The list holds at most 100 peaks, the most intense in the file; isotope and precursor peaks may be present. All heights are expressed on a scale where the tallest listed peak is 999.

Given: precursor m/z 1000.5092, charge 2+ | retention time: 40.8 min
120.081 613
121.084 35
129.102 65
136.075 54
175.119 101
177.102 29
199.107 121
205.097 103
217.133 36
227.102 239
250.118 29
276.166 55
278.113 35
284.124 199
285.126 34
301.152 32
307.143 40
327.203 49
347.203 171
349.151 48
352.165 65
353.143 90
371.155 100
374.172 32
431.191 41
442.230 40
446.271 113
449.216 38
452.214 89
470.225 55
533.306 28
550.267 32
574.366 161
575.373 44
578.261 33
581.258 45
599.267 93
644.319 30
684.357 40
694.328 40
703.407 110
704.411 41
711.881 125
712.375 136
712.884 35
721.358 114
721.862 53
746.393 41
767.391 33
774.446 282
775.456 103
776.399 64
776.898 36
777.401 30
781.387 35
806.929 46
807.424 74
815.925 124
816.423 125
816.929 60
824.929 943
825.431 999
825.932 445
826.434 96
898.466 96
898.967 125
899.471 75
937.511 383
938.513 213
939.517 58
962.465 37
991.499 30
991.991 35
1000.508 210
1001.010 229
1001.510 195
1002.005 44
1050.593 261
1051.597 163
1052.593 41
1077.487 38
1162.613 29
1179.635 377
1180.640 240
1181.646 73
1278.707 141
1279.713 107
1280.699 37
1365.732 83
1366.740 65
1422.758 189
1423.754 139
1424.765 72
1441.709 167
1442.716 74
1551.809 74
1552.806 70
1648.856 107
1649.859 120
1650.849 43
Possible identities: {"FGFPEGSVELYAEKVATR": 0.99}
Modified residues: none
Formula: C92H138N22O28
Calculated mass: 1999.0051 Da
Mass error: -0.6 ppm
Explained intensity: 86%
Cleavages seen: 16 of 17
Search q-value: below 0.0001
Protein: Small ribosomal subunit protein uS3 (RPS3, P23396)
Position in protein: 77-94
Residues the ladder does not order: F1-G2
Peak assignments:
- 120.081: Imm-F
- 121.084: Imm-F iso1
- 136.075: Imm-Y
- 175.119: y(1)+
- 177.102: a(2)+
- 199.107: int(PE-CO)
- 205.097: b(2)+
- 227.102: int(PE)
- 276.166: y(2)+
- 284.124: int(PEG)
- 285.126: int(PEG) iso1
- 347.203: y(3)+
- 352.165: b(3)+
- 371.155: int(PEGS)
- 374.172: int(FPE)
- 431.191: int(GFPE)
- 446.271: y(4)+
- 449.216: b(4)+
- 470.225: int(PEGSV)
- 550.267: a(5)+
- 574.366: y(5)+
- 575.373: y(5)+ iso1
- 578.261: b(5)+
- 599.267: int(PEGSVE)
- 703.407: y(6)+
- 704.411: y(6)+ iso1
- 711.881: y(13)++
- 767.391: y(14)-H2O++
- 774.446: y(7)+
- 775.456: y(7)+ iso1
- 776.399: y(14)++
- 776.898: y(14)++ iso1
- 777.401: y(14)++ iso2
- 815.925: y(15)-H2O++
- 816.423: y(15)-H2O++ iso1
- 816.929: y(15)-H2O++ iso2
- 824.929: y(15)++
- 825.431: y(15)++ iso1
- 825.932: y(15)++ iso2
- 826.434: y(15)++ iso3
- 898.466: y(16)++
- 898.967: y(16)++ iso1
- 899.471: y(16)++ iso2
- 937.511: y(8)+
- 938.513: y(8)+ iso1
- 939.517: y(8)+ iso2
- 991.499: precursor-H2O++
- 1000.508: precursor++
- 1001.010: precursor++ iso1
- 1001.510: precursor++ iso2
- 1002.005: precursor++ iso3
- 1050.593: y(9)+
- 1051.597: y(9)+ iso1
- 1052.593: y(9)+ iso2
- 1162.613: y(10)-NH3+
- 1179.635: y(10)+
- 1180.640: y(10)+ iso1
- 1181.646: y(10)+ iso2
- 1278.707: y(11)+
- 1279.713: y(11)+ iso1
- 1365.732: y(12)+
- 1366.740: y(12)+ iso1
- 1422.758: y(13)+
- 1423.754: y(13)+ iso1
- 1424.765: y(13)+ iso2
- 1551.809: y(14)+
- 1552.806: y(14)+ iso1
- 1648.856: y(15)+
- 1649.859: y(15)+ iso1
- 1650.849: y(15)+ iso2

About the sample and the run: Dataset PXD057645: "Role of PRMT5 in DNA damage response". The origin of the sample is Homo sapiens. Proteins were digested with trypsin. Fragmentation by HCD; spectra measured on Orbitrap Exploris 240.